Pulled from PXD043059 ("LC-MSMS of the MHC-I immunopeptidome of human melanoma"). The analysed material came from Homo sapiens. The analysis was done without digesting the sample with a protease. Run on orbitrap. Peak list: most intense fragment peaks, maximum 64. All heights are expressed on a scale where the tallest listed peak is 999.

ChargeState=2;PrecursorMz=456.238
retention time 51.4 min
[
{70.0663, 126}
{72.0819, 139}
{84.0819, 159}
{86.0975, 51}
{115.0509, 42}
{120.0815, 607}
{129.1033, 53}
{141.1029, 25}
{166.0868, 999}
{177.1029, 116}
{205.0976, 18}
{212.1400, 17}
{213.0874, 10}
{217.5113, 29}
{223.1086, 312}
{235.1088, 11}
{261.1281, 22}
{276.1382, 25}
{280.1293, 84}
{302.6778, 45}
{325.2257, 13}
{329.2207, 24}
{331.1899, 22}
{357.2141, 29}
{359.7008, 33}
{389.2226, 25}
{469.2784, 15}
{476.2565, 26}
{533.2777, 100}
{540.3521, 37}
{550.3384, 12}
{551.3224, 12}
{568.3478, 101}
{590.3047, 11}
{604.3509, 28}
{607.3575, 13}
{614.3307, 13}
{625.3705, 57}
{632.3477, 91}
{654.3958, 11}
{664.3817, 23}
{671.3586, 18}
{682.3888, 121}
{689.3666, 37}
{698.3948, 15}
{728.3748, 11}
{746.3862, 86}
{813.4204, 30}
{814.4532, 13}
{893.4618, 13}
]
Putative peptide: KM(+15.99)LSGVGGF
How sure: 0.99
Modified residues: oxidation on M2 | Molecular formula: C40H66N10O12S | Theoretical neutral mass: 910.4582 Da | Share of listed intensity explained: 83% | Cleavages seen: 7 of 8 | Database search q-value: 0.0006 | Neutral mass: 910.461 Da
Identified fragments:
mz,ion
166.0868,y1
120.0815,imm. F
223.1086,y2
84.0819,imm. K-17
72.0819,imm. V
682.3888,b8-64
568.3478,b6-64
533.2777,b5
632.3477,b6
746.3862,b8
280.1293,y3
625.3705,b7-64
86.0975,imm. L/I
115.0509,internal GG
689.3666,b7
357.2141,internal LSGV
604.3509,a6
476.2565,b4
276.1382,b2
389.2226,b3
261.1281,internal M(+15.99)L
205.0976,y2-18
671.3586,b7-18
212.1400,b2-64
469.2784,b5-64
614.3307,b6-18
325.2257,b3-64
728.3748,b8-18